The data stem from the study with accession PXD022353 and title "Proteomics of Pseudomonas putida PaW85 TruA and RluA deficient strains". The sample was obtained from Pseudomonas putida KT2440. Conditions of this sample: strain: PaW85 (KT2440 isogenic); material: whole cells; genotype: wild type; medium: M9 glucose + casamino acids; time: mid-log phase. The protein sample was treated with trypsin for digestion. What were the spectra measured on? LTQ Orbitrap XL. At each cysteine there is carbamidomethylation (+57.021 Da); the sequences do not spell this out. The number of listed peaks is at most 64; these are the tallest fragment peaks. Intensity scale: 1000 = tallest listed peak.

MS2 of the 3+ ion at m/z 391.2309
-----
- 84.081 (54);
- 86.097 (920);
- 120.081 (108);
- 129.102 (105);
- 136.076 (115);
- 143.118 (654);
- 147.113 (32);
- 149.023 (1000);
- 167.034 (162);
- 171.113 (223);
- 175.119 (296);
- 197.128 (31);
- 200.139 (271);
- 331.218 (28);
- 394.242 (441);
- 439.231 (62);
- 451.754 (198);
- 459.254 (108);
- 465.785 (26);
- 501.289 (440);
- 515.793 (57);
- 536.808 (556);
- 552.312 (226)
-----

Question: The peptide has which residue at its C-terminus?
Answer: Arginine (R).

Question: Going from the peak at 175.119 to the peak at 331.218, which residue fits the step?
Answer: Measured gap 156.099 versus residue mass 156.101: a match to arginine (R).

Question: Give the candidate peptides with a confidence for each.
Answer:
1. VAVDLITERR: 99%

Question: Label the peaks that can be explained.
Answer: 86.097 = Imm-L/I, 143.118 = a2, 171.113 = b2, 175.119 = y1, 331.218 = y2, 394.242 = y6++, 451.754 = y7++, 501.289 = y8++, 536.808 = y9++

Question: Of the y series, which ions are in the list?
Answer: y1, y2, y6, y7, y8 and y9.

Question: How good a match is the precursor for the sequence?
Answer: The theoretical m/z is 391.2313, which gives an error of -1.0 ppm.

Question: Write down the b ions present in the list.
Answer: b2.